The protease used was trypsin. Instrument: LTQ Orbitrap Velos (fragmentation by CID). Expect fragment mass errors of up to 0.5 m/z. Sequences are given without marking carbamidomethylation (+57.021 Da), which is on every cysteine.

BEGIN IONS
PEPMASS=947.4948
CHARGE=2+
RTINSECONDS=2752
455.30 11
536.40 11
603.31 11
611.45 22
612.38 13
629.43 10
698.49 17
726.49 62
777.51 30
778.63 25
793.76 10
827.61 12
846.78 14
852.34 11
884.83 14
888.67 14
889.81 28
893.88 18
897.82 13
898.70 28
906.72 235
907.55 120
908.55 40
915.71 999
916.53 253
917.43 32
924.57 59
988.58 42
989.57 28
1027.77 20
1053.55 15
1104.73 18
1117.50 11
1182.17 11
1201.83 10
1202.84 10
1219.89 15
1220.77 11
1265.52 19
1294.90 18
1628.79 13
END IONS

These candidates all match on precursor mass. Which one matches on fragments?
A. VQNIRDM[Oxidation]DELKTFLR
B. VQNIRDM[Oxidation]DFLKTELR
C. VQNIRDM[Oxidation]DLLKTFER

Which one? A, VQNIRDM[Oxidation]DELKTFLR. Matches among the b and y ions: 9 for A, 6 for B and 7 for C.

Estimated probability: 0.99
Matched peaks: 536.40: y4, 777.51: y6 +LK, 906.72: y7 +E, 611.45: b5, 726.49: b6 +D, 988.58: b8 +M[Oxidation]D, 907.55: y7 13C, 989.57: b8 13C